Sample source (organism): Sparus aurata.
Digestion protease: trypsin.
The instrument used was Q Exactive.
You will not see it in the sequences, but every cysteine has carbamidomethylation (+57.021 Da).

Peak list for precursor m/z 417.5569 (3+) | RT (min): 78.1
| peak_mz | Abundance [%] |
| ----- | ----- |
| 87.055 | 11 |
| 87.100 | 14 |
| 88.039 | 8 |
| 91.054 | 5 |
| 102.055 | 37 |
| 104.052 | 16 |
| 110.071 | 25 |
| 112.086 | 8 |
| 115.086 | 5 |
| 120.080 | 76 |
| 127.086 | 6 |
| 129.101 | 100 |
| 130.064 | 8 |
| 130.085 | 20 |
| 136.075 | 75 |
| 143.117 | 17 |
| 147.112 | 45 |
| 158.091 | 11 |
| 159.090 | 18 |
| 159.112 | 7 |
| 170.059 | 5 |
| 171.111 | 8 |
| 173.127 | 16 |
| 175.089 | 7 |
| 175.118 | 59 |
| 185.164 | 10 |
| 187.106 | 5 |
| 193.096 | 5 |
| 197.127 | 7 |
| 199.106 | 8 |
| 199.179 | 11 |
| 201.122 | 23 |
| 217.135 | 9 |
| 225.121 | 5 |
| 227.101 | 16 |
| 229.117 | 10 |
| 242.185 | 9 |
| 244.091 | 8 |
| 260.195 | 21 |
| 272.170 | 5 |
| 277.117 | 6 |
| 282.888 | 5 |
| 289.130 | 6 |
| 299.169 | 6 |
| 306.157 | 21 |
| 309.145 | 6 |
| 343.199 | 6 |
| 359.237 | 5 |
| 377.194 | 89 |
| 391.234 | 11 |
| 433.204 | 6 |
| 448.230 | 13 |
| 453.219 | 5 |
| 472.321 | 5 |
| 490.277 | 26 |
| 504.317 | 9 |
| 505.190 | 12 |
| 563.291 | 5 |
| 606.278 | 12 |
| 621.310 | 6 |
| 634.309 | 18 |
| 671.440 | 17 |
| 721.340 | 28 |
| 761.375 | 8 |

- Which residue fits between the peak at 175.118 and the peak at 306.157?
  The interval measures 131.039 and matches methionine (M), residue mass 131.040.

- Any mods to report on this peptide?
  No, none to report.

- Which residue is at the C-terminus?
  Arginine [R].

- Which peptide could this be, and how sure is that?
  - LKFENELAMR (firm, 99%)

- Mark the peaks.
  87.055 [immonium N] | 102.055 [immonium E] | 104.052 [immonium M] | 112.086 [immonium R-NH3] | 120.080 [immonium F] | 158.091 [y1-NH3] | 175.118 [y1] | 242.185 [b2] | 289.130 [y2-NH3] | 306.157 [y2] | 377.194 [y3] | 490.277 [y4] | 761.375 [b6]

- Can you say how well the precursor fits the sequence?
  The mass error is 0.0 ppm, as the calculated m/z is 417.5569.